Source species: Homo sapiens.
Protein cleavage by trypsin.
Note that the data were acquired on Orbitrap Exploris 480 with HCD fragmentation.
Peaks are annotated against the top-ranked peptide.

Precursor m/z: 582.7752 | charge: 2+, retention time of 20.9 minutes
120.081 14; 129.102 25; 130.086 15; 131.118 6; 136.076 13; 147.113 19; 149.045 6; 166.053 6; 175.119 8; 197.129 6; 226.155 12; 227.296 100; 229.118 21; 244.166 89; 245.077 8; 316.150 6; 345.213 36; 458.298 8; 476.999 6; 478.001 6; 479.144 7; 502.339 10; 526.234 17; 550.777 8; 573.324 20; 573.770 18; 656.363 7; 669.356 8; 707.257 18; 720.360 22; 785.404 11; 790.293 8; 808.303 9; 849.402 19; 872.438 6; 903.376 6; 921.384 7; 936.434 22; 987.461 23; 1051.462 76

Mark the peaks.
147.113 -> y1, 244.166 -> y2, 345.213 -> y3, 458.298 -> y4, 573.324 -> y5, 720.360 -> y6, 849.402 -> y7, 936.434 -> y8, 1051.462 -> y9, 526.234 -> y9(2+), 229.118 -> b2, 316.150 -> b3, 707.257 -> b6, 921.384 -> b8, 129.102 -> y1-H2O, 130.086 -> y1-NH3, 226.155 -> y2-H2O, 656.363 -> y6-CH4SO, 785.404 -> y7-CH4SO, 872.438 -> y8-CH4SO, 987.461 -> y9-CH4SO, 903.376 -> b8-H2O, 550.777 -> precursor-CH4SO(2+), 573.770 -> precursor-H2O(2+), 479.144 -> internal-N[+0.9840]SEM[+15.9949]

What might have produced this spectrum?
LN[+0.9840]SEM[+15.9949]DITPK [99%]